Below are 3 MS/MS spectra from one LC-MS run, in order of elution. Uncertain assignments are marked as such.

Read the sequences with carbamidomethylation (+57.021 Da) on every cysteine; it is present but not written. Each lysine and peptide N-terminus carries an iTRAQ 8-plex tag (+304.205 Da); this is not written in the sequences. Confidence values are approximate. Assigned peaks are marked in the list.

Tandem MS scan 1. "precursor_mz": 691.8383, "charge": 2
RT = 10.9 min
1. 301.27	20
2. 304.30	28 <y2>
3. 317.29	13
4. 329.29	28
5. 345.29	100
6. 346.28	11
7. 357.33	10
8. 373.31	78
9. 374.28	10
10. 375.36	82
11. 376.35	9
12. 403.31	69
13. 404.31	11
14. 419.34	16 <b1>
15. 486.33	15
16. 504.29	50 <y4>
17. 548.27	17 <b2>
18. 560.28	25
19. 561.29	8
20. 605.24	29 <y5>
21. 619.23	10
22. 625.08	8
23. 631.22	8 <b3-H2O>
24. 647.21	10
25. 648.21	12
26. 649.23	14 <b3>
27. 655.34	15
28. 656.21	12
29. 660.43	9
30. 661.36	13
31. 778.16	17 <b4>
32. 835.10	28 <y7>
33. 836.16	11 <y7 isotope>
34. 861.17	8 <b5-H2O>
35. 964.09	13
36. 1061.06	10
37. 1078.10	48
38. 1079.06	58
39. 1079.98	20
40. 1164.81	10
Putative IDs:
* NETETAEER - secure

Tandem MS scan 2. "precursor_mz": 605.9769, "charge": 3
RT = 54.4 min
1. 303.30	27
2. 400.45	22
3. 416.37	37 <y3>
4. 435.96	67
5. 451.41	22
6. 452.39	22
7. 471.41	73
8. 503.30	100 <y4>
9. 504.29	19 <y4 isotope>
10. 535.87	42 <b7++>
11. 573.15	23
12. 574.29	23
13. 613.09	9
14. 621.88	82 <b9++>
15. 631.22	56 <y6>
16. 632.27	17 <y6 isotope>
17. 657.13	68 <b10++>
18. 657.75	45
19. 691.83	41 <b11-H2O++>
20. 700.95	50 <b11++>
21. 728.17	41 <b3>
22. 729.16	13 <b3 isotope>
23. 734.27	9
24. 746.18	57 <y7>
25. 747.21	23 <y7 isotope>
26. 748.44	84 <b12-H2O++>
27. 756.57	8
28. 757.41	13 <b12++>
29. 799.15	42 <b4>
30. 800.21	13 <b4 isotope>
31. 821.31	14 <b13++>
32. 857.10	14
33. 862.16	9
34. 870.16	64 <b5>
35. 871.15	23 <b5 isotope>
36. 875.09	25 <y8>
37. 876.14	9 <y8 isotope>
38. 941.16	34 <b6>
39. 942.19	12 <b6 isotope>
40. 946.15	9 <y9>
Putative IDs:
* FFEAAAEDGASLQR - secure

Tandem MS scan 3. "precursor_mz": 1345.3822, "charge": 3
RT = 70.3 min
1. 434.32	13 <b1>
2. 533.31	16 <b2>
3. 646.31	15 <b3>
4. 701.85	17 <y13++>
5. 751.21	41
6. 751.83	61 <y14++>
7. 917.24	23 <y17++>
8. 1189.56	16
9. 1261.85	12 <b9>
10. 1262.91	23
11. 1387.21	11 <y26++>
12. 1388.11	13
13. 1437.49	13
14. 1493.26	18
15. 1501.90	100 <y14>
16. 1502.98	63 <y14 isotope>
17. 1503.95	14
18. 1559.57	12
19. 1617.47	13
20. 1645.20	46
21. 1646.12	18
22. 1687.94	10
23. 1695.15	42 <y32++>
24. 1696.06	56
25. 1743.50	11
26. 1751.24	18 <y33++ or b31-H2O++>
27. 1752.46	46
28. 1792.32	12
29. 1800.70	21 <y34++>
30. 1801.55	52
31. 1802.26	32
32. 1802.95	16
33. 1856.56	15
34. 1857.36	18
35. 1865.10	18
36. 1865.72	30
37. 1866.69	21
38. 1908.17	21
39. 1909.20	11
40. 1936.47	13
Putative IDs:
* EVLTGNDEVIGQVLSTLESEDVPYTAALTAVRPSR - uncertain

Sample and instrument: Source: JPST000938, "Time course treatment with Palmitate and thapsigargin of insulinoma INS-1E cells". The sample is from Rattus rattus. Recorded for this sample: material: INS-1E insulinoma cells; strain: INS-1E. Protease used: trypsin. Precursors were fragmented using CID; instrument: LTQ Orbitrap Velos. Fragment m/z values are accurate only to about 0.5.